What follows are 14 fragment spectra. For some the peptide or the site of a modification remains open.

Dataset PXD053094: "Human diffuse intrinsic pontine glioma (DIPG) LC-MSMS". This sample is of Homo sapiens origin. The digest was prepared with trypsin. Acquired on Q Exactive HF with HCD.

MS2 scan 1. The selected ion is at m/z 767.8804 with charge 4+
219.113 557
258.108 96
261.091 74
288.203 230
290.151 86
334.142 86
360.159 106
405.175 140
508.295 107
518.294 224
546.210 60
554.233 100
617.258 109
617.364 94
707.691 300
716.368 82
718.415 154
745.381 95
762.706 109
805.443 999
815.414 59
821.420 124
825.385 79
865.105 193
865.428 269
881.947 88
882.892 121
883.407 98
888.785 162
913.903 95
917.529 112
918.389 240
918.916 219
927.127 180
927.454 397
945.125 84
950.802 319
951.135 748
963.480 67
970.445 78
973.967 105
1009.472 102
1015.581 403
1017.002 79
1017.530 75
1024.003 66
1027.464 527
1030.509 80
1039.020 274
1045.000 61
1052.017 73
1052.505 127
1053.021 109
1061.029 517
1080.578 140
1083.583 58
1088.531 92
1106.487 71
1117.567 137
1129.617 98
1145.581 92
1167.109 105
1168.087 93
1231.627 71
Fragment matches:
- 288.20: y2 +LR
- 518.29: y4 +TE
- 617.36: y5 +V
- 718.42: y6 +T
- 805.44: y7 +S
- 1015.58: y9 +PI
- 508.30: y9^2+
- 1129.62: y10 +N
- 1061.03: y20^2+
- 1117.57: y21^2+ +I
- 1167.11: y22^2+ +V
- 1231.63: y23^2+ +E
- 219.11: b2 +AF
- 290.15: b3 +A
- 405.18: b4 +D
- 1052.02: y20-H2O^2+
- 258.11: int ADA
- 334.14: int FAD
- 360.16: int MEV
Best hit: AFADAMEVIPSTLAENAGLNPISTVTELR with a calcium ion in place of two protons (+37.947 Da) (unlocalised) [0.90]

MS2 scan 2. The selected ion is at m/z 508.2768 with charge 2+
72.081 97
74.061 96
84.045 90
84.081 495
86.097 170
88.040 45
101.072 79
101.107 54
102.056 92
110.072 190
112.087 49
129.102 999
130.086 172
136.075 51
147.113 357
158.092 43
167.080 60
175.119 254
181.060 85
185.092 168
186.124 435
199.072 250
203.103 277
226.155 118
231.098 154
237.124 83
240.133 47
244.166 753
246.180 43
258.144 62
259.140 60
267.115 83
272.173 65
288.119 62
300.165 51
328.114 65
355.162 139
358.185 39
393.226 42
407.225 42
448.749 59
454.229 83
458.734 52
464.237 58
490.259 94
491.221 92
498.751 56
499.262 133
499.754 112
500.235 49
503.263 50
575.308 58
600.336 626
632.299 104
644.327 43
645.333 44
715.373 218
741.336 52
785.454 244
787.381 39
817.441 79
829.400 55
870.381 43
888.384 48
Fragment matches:
- 147.11: y1 +K
- 246.18: y2 +V
- 600.34: y5 +PAE(cam)
- 785.45: y7 +GK
- 393.23: y7^2+
- 231.10: b2 +TE
- 288.12: b3 +G
- 129.10: y1-H2O
- 130.09: y1-NH3
- 448.75: y8-H2O^2+
- 74.06: a1
- 203.10: a2
- 355.16: int PAE(cam)
- 454.23: int PAE(cam)V
- 72.08: Imm-V
- 84.05: Imm-E-H2O
- 84.08: Imm-K-NH3
- 101.11: Imm-K
- 102.06: Imm-E
Best hit: TEGKPAE(cam)VK [0.70]; else another sequence or form [0.30]

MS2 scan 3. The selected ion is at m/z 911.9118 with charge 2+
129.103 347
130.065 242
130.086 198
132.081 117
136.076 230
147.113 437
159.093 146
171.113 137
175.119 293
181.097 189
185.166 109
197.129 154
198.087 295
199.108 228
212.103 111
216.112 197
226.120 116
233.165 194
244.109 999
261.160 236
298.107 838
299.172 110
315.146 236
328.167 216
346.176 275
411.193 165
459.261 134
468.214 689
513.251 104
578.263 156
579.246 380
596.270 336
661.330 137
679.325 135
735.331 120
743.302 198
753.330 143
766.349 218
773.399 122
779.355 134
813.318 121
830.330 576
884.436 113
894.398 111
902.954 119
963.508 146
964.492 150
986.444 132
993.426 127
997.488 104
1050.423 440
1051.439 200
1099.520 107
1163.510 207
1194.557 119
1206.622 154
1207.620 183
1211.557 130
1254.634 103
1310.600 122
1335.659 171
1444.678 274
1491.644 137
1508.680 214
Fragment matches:
- 147.11: y1 +K
- 298.11: y2 +C(triox)
- 411.19: y3 +L
- 468.21: y4 +G
- 596.27: y5 +Q
- 743.30: y6 +M(ox)
- 830.33: y7 +S
- 1050.42: y9 +GY
- 1163.51: y10 +L
- 1508.68: y13 +PTF
- 244.11: b2 +GW
- 315.15: b3 +A
- 513.25: b5 +PT
- 773.40: b7 +FL
- 129.10: y1-H2O
- 130.09: y1-NH3
- 579.25: y5-NH3
- 813.32: y7-NH3
- 1444.68: y13-CH4SO
- 1491.64: y13-NH3
- 216.11: a2
- 171.11: int LG
- 181.10: int PT-H2O
- 199.11: int PT
- 233.17: int FL-CO
- 261.16: int FL
- 299.17: int QGL
- 328.17: int PTF-H2O
- 346.18: int PTF
- 459.26: int PTFL
- 136.08: Imm-Y
- 159.09: Imm-W
Best hit: GWAPTFLGYSM(ox)QGLC(triox)K [0.90]
Order not fixed by the main ion series: G1-W2, P4-T5, G8-Y9

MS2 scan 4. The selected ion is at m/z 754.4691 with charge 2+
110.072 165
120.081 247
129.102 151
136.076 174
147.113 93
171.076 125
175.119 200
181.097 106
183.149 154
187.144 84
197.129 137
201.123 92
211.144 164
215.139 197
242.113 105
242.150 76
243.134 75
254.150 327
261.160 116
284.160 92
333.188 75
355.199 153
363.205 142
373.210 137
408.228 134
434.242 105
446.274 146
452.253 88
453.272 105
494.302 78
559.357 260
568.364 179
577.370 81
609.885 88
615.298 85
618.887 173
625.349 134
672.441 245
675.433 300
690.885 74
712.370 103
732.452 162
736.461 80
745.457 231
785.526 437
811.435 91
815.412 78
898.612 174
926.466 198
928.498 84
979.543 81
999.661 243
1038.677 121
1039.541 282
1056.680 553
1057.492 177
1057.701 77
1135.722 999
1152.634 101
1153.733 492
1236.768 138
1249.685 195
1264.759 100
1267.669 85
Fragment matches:
- 175.12: y1 +R
- 333.19: y3 +TG
- 446.27: y4 +L
- 559.36: y5 +I
- 672.44: y6 +I
- 785.53: y7 +L
- 898.61: y8 +I
- 999.66: y9 +T
- 1056.68: y10 +G
- 1153.73: y11 +P
- 577.37: y11^2+
- 1236.77: y12 +T(-h2o)
- 618.89: y12^2+
- 675.43: y13^2+ +I
- 355.20: b4
- 452.25: b5 +P
- 1038.68: y10-H2O
- 1135.72: y11-H2O
- 568.36: y11-H2O^2+
- 609.89: y12-H2O^2+
- 254.15: b3-H2O
- 434.24: b5-H2O
- 745.46: p-H2O^2+
- 181.10: int T(-h2o)P
- 187.14: int TI-CO
- 197.13: int IT(-h2o)
- 201.12: int SI
- 215.14: int TI
- 284.16: int SIT(-h2o)
Best hit: ASIT(-h2o)PGTILIILTGR [0.70]; else another sequence or form [0.30]

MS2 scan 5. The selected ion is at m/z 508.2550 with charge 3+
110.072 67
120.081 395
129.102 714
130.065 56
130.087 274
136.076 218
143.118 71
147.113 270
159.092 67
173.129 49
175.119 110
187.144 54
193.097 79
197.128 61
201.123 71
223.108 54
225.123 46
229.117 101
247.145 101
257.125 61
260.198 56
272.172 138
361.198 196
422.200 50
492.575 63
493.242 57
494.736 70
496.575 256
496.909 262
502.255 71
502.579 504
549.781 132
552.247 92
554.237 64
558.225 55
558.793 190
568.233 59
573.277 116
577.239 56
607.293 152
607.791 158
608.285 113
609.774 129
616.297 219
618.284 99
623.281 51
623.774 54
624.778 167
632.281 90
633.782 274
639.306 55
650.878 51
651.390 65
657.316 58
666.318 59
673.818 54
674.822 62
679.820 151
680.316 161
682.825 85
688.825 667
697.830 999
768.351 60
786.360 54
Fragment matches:
- 147.11: y1 +K
- 260.20: y2 +I
- 187.14: y3^2+ +L
- 558.79: y10^2+
- 616.30: y11^2+ +D
- 697.83: y12^2+ +Y
- 632.28: b11^2+
- 688.83: b12^2+ +I
- 129.10: y1-H2O
- 130.09: y1-NH3
- 768.35: y7-NH3
- 549.78: y10-H2O^2+
- 607.79: y11-NH3^2+
- 607.29: b5-H2O
- 623.28: b11-H2O^2+
- 623.77: b11-NH3^2+
- 679.82: b12-H2O^2+
- 680.32: b12-NH3^2+
- 502.26: p-H2O^3+
- 502.58: p-NH3^3+
- 173.13: int SL-CO
- 201.12: int SL
- 120.08: Imm-F
- 136.08: Imm-Y
Best hit: KYDAFLASESLIK plus a calcium ion in place of two protons (+37.947 Da), site not determined [0.90]

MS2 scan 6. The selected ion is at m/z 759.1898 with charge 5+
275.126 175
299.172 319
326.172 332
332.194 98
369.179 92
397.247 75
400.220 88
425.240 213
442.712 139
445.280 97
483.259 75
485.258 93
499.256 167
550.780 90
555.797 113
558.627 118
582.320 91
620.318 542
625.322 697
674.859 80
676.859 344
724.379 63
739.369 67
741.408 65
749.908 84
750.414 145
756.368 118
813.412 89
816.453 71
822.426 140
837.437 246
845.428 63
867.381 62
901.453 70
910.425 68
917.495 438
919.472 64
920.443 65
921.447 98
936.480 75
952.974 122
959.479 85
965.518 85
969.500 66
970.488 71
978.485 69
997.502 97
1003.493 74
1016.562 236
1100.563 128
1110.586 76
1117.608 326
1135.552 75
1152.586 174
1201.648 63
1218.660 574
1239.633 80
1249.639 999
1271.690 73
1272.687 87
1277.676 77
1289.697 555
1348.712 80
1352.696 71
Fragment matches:
- 332.19: y3 +QGK
- 445.28: y4 +I
- 813.41: y7 +C(pam)HG
- 1152.59: y10 +PEL
- 1249.64: y11 +P
- 625.32: y11^2+
- 1348.71: y12 +V
- 674.86: y12^2+
- 739.37: y13^2+ +E
- 837.44: y15^2+ +PV
- 558.63: y15^3+
- 275.13: b2 +HH
- 485.26: b4 +PL
- 369.18: b6^2+ +HD
- 442.71: b7^2+ +F
- 997.50: b8 +I
- 499.26: b8^2+
- 1110.59: b9 +L
- 555.80: b9^2+
- 1239.63: b10 +E
- 620.32: b10^2+
- 1352.70: b11 +L
- 676.86: b11^2+
- 822.43: b13^2+ +YQ
- 901.45: b15^2+ +TG
- 1135.55: y10-NH3
- 299.17: int GIQ
- 326.17: int EPV
- 425.24: int PVEV
Best hit: HHPLHDFILELYQTGSTEPVEVPPELC(pam)HGIQGK [0.70]; else another sequence or form [0.30]

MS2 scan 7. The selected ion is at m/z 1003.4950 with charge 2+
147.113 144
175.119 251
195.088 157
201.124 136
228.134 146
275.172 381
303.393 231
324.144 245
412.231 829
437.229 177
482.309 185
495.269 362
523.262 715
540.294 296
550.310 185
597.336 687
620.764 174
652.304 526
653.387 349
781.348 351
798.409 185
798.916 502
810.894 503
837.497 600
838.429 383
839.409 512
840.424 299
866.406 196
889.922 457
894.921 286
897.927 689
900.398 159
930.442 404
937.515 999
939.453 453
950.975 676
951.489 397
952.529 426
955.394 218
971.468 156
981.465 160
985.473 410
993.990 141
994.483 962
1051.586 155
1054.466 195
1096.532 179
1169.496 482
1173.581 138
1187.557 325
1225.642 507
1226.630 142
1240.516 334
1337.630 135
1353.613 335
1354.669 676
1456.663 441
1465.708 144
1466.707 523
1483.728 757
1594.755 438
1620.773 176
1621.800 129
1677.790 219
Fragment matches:
- 147.11: y1 +K
- 275.17: y3 +GA
- 412.23: y4 +H
- 540.29: y5 +Q
- 837.50: y8 +ALL
- 952.53: y9 +D
- 1051.59: y10 +V
- 1225.64: y11 +C(pam)
- 1354.67: y12 +E
- 1483.73: y13 +E
- 1620.77: y14 +H
- 810.89: y14^2+
- 1677.79: y15 +G
- 839.41: y15^2+
- 889.92: y16^2+ +T
- 939.45: y17^2+ +V
- 228.13: b3 +GAV
- 523.26: b6 +TGH
- 652.30: b7 +E
- 781.35: b8 +E
- 955.39: b9 +C(pam)
- 1054.47: b10 +V
- 1169.50: b11 +D
- 1240.52: b12 +A
- 620.76: b12^2+
- 1353.61: b13 +L
- 1466.71: b14 +L
- 1594.76: b15 +Q
- 866.41: b16^2+ +H
- 894.92: b17^2+ +G
- 930.44: b18^2+ +A
- 201.12: y2-NH3
- 1337.63: y12-NH3
- 1465.71: y13-H2O
- 495.27: a6
- 994.48: p-H2O^2+
- 195.09: int GH
Best hit: GAVTGHEEC(pam)VDALLQHGAK [0.90]
Order not fixed by the main ion series: G1-A2

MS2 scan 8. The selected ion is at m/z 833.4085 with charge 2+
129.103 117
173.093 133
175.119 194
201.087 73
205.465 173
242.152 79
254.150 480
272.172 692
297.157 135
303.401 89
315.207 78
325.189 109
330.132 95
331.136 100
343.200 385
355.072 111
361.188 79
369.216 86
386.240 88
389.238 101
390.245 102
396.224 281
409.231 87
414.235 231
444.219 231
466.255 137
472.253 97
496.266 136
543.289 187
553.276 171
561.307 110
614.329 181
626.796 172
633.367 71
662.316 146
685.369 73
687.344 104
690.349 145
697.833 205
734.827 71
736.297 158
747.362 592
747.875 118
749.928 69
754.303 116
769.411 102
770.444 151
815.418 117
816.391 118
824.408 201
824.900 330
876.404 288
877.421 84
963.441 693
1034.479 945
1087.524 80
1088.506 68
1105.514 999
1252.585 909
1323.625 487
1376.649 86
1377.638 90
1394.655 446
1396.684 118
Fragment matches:
- 175.12: y1 +R
- 272.17: y2 +P
- 409.23: y3 +H
- 496.27: y4 +S
- 690.35: y5 +H(cam)
- 747.36: y6 +G
- 876.40: y7 +E
- 963.44: y8 +S
- 1034.48: y9 +A
- 1105.51: y10 +A
- 1252.59: y11 +F
- 626.80: y11^2+
- 1323.63: y12 +A
- 662.32: y12^2+
- 173.09: b2 +AT
- 343.20: b4 +VA
- 414.24: b5 +A
- 561.31: b6 +F
- 1394.66: b14
- 697.83: b14^2+
- 1377.64: y13-NH3
- 254.15: b3-H2O
- 325.19: b4-H2O
- 396.22: b5-H2O
- 543.29: b6-H2O
- 614.33: b7-H2O
- 685.37: b8-H2O
- 1376.65: b14-H2O
- 386.24: a5
- 824.41: p-H2O^2+
- 824.90: p-NH3^2+
- 242.15: int VAA
- 361.19: int AAFA
Best hit: ATVAAFAASEGH(cam)SHPR [0.40]; else ATVAAFAASE(cam)GHSHPR [0.15]; else ATVAAFAASEGHSH(cam)PR [0.15]; else another sequence or form [0.30]

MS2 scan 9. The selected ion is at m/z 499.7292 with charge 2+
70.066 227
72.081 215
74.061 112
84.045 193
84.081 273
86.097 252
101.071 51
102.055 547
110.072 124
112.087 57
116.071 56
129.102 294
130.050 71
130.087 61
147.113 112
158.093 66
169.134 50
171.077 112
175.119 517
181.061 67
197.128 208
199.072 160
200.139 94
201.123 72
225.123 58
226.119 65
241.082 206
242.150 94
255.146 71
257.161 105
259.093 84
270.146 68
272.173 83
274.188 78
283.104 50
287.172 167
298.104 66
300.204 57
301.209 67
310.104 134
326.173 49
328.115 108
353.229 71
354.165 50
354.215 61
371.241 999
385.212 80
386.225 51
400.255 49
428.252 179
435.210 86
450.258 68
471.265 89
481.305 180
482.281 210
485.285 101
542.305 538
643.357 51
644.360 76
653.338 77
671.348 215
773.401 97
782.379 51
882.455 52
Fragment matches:
- 175.12: y1 +R
- 274.19: y2 +V
- 371.24: y3 +P
- 485.29: y4 +N
- 542.31: y5 +G
- 671.35: y6 +E
- 435.21: y8^2+ +S(-h2o)E
- 199.07: b2 +ES(-h2o)
- 328.12: b3 +E
- 158.09: y1-NH3
- 257.16: y2-NH3
- 353.23: y3-H2O
- 354.22: y3-NH3
- 653.34: y6-H2O
- 782.38: y7-H2O
- 181.06: b2-H2O
- 310.10: b3-H2O
- 102.06: a1
- 171.08: a2
- 169.13: int PV-CO
- 197.13: int PV
- 241.08: int EE-H2O
- 259.09: int EE
- 70.07: Imm-P
- 72.08: Imm-V
- 84.05: Imm-E-H2O
- 112.09: Imm-R-NH3
Best hit: ES(-h2o)EEGNPVR [0.55]; else E(-h2o)SEEGNPVR [0.20]; else ESE(-h2o)EGNPVR [0.15]

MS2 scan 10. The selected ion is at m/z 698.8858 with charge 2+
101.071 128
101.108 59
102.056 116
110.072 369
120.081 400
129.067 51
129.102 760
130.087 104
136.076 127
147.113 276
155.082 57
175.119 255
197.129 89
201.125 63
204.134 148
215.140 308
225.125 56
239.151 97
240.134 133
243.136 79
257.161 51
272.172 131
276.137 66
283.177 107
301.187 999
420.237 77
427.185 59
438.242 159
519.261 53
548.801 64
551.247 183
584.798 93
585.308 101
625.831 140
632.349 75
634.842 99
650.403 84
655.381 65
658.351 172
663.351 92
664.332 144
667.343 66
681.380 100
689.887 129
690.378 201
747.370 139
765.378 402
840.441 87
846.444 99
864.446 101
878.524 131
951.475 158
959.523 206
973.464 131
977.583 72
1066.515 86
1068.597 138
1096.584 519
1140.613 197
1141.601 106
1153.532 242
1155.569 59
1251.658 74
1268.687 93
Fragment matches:
- 147.11: y1 +K
- 204.13: y2 +G
- 301.19: y3 +P
- 438.24: y4 +H
- 650.40: y6 +VL
- 878.52: y8 +ID
- 977.58: y9 +V
- 1140.61: y10 +M(diox)
- 1268.69: y11 +Q
- 634.84: y11^2+
- 257.16: b2 +KQ
- 519.26: b4 +M(diox)V
- 632.35: b5 +I
- 747.37: b6 +D
- 846.44: b7 +V
- 959.52: b8 +L
- 1096.58: b9 +H
- 548.80: b9^2+
- 625.83: b11^2+ +PG
- 129.10: y1-H2O
- 130.09: y1-NH3
- 283.18: y3-H2O
- 420.24: y4-H2O
- 1251.66: y11-NH3
- 239.15: b2-H2O
- 240.13: b2-NH3
- 101.11: a1
- 1068.60: a9
- 689.89: p-H2O^2+
- 690.38: p-NH3^2+
- 155.08: int PG
- 101.07: Imm-Q
- 110.07: Imm-H
Best hit: KQM(diox)VIDVLHPGK [0.90]
Order not fixed by the main ion series: none

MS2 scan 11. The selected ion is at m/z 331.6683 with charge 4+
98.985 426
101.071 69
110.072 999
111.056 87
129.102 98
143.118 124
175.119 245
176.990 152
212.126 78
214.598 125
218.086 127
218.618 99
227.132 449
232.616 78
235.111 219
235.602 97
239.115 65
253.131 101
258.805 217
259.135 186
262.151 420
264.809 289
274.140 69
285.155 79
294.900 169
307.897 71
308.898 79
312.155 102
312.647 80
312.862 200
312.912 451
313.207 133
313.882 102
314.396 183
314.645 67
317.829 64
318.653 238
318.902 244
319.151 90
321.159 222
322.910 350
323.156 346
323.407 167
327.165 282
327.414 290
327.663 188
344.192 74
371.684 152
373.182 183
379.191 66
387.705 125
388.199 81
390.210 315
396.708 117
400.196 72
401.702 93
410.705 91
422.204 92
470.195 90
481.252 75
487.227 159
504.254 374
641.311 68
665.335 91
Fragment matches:
- 175.12: y1 +R
- 262.15: y2 +S
- 390.21: y3 +Q
- 504.25: y4 +N
- 641.31: y5 +H
- 321.16: y5^2+
- 371.68: y6^2+ +T
- 422.20: y7^2+ +T
- 344.19: b3 +SK(me)N
- 481.25: b4 +H
- 410.71: b7^2+ +TTH
- 274.14: b7^3+
- 312.16: b8^3+ +N
- 373.18: y3-NH3
- 487.23: y4-NH3
- 312.65: y5-NH3^2+
- 232.62: b4-NH3^2+
- 665.34: b6-H2O
- 401.70: b7-H2O^2+
- 327.17: p-H2O^4+
- 327.41: p-NH3^4+
- 239.12: int HT
- 101.07: Imm-Q
- 110.07: Imm-H
- 327.66: p-NH3^4+ 13C
Best hit: SK(me)NHTTHNQSR [0.85]; else another sequence or form [0.15]
Order not fixed by the main ion series: S1-N3

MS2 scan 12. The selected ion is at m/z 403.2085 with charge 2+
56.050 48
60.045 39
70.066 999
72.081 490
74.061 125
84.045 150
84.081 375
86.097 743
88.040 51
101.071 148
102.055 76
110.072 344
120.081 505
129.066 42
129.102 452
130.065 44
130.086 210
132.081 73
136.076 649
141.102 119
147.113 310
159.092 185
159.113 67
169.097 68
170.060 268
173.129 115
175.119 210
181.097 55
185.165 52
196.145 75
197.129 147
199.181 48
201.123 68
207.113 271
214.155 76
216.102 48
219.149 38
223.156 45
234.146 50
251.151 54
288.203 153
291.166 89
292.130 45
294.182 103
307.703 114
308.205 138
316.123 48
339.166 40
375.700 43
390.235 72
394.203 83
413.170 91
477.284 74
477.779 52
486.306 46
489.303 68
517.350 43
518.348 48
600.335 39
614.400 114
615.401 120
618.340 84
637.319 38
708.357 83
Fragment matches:
- 147.11: y1 +K
- 294.18: y2 +F
- 637.32: y5 +EDV
- 708.36: y6 +A
- 169.10: b2 +PA
- 413.17: b4 +ED
- 129.10: y1-H2O
- 130.09: y1-NH3
- 141.10: a2
- 394.20: p-H2O^2+
- 70.07: Imm-P
- 72.08: Imm-V
- 84.05: Imm-E-H2O
- 84.08: Imm-K-NH3
- 88.04: Imm-D
- 102.06: Imm-E
- 120.08: Imm-F
Best hit: PAEDVFK [0.65]; else another sequence or form [0.35]

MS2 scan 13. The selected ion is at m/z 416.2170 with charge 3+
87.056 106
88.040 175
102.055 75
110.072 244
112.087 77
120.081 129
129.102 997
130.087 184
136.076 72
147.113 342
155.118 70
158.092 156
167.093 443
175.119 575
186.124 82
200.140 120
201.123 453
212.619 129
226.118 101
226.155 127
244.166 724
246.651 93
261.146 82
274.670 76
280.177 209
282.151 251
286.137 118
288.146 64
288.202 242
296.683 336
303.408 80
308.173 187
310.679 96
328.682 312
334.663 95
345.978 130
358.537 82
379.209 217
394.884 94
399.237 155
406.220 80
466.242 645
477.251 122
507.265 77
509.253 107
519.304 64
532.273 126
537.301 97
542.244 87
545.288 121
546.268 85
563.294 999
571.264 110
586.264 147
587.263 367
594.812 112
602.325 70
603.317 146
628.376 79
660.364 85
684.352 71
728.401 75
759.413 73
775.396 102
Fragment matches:
- 175.12: y1 +R
- 379.21: y3 +GF
- 466.24: y4 +S
- 563.29: y5 +P
- 282.15: y5^2+
- 509.25: y8^2+ +H(cam)M(ox)L
- 212.62: b3^2+ +TKH(cam)
- 571.26: b4 +M(ox)
- 286.14: b4^2+
- 684.35: b5 +L
- 158.09: y1-NH3
- 545.29: y5-H2O
- 546.27: y5-NH3
- 759.41: y7-CH4SO
- 477.25: y8-CH4SO^2+
- 406.22: b3-H2O
- 507.27: b4-CH4SO
- 394.88: p-CH4SO^3+
- 110.07: Imm-H
- 112.09: Imm-R-NH3
- 120.08: Imm-F
Best hit: TKH(cam)M(ox)LPSGFR [0.70]; else another sequence or form [0.30]

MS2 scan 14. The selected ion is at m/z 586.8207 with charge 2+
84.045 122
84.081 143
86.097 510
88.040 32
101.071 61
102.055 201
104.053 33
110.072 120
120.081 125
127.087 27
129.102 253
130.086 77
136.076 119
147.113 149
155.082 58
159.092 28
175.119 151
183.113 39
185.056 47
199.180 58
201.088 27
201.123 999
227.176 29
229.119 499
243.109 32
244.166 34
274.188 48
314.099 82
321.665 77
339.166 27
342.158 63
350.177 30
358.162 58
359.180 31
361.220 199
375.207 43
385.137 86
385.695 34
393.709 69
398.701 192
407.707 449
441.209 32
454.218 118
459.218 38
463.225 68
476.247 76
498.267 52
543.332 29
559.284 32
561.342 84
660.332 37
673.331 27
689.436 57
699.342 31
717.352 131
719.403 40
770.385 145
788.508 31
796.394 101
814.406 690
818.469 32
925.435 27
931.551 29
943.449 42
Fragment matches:
- 147.11: y1 +K
- 561.34: y5
- 689.44: y6 +K
- 788.51: y7 +V
- 185.06: b2 +SD(-h2o)
- 314.10: b3 +E
- 385.14: b4 +A
- 129.10: y1-H2O
- 130.09: y1-NH3
- 84.05: Imm-E-H2O
- 84.08: Imm-K-NH3
- 86.10: Imm-L/I
- 102.06: Imm-E
- 120.08: Imm-F
Best hit: SD(-h2o)EAVKPFGLK [0.50]; else S(-h2o)DEAVKPFGLK [0.20]; else SDE(-h2o)AVKPFGLK [0.05]; else another sequence or form [0.25]